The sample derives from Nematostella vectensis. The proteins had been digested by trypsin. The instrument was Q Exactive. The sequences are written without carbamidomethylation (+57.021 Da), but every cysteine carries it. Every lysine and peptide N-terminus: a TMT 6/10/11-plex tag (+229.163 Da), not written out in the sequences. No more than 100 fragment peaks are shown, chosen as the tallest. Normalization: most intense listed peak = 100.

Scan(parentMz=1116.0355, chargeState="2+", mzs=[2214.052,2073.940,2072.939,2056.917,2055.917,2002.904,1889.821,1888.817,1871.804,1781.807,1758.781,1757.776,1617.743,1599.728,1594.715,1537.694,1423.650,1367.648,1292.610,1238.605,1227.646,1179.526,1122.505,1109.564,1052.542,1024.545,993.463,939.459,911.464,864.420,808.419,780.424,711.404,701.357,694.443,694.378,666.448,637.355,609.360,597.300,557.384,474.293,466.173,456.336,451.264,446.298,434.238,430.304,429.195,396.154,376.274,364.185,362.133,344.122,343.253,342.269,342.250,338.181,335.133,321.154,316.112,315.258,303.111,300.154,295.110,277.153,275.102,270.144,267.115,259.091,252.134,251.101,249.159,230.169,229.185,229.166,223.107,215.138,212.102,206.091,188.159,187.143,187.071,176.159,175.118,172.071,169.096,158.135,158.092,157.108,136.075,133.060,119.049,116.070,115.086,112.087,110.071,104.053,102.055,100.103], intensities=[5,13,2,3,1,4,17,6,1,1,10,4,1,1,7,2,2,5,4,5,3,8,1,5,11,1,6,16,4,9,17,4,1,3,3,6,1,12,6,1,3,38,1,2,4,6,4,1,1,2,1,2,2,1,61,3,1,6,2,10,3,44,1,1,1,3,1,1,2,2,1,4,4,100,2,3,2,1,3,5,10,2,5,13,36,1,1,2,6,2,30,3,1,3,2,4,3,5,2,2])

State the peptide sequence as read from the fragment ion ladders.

Taking the precursor at m/z 1116.0355 with its charge of 2+, we get a neutral mass of 2230.056 Da.

y ladder from the C-terminus, baseline water + proton = 19.018:
y1 175.118: +156.100 = R
y2 338.181: +163.063 = Y
y3 451.264: +113.083 = L/I
y5 701.357: +250.093 = a gap that could be S + Y
y6 864.420: +163.063 = Y
y7 993.463: +129.043 = E
y8 1122.505: +129.042 = E
y9 1179.526: +57.021 = G
y10 1292.610: +113.084 = L/I
y11 1423.650: +131.040 = M
y12 1537.694: +114.044 = N
y13 1594.715: +57.021 = G
y14 1757.776: +163.061 = Y
y15 1888.817: +131.041 = M
Step from the last y ion to MH+: 342.25 = L/I with the terminal +229.16

b ladder (N-terminus first), start = proton (1.007):
b1 343.253: +342.246 = L/I with the terminal +229.16
b2 474.293: +131.040 = M
b3 637.355: +163.062 = Y
b4 694.378: +57.023 = G
b5 808.419: +114.041 = N
b6 939.459: +131.040 = M
b7 1052.542: +113.083 = L/I
b8 1109.564: +57.022 = G
b9 1238.605: +129.041 = E
b10 1367.648: +129.043 = E
b12 1617.743: +250.095 = a gap that could be S + Y

Joining the ladders at b 1617.743 and y 701.357: 87.03 = S
Joining the ladders at b 1617.743 and y 451.264: 163.06 = Y

The peptide matched here is IMYGNMLGEEYSYLYR; its mass is calculated as 2230.064 Da. These steps cannot tell L from I.

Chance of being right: 99%
Explained peaks: 102.055 = Imm-E | 104.053 = Imm-M | 112.087 = Imm-R-NH3 | 136.075 = Imm-Y | 157.108 = y1-H2O | 158.092 = y1-NH3 | 172.071 = int(GN) | 175.118 = y1 | 187.071 = int(GE) | 223.107 = int(YS-CO) | 230.169 = cleaved tag | 249.159 = int(YL-CO) | 251.101 = int(YS) | 259.091 = int(EE) | 267.115 = int(MY-CO) | 277.153 = int(YL) | 295.110 = int(MY) | 300.154 = int(LGE) | 303.111 = int(GNM) | 315.258 = a1 | 316.112 = int(GEE) | 321.154 = y2-NH3 | 335.133 = int(YGN) | 338.181 = y2 | 343.253 = b1 | 364.185 = int(SYL) | 429.195 = int(LGEE) | 434.238 = y3-NH3 | 446.298 = a2 | 451.264 = y3 | 466.173 = int(MYGN) | 474.293 = b2 | 597.300 = y4-NH3 | 609.360 = a3 | 637.355 = b3 | 694.378 = b4 | 701.357 = y5 | 780.424 = a5 | 808.419 = b5 | 864.420 = y6 | 911.464 = a6 | 939.459 = b6 | 993.463 = y7 | 1024.545 = a7 | 1052.542 = b7 | 1109.564 = b8 | 1122.505 = y8 | 1179.526 = y9 | 1238.605 = b9 | 1292.610 = y10 | 1367.648 = b10 | 1423.650 = y11 | 1537.694 = y12 | 1594.715 = y13 | 1599.728 = b12-H2O | 1617.743 = b12 | 1757.776 = y14 | 1871.804 = y15-NH3 | 1888.817 = y15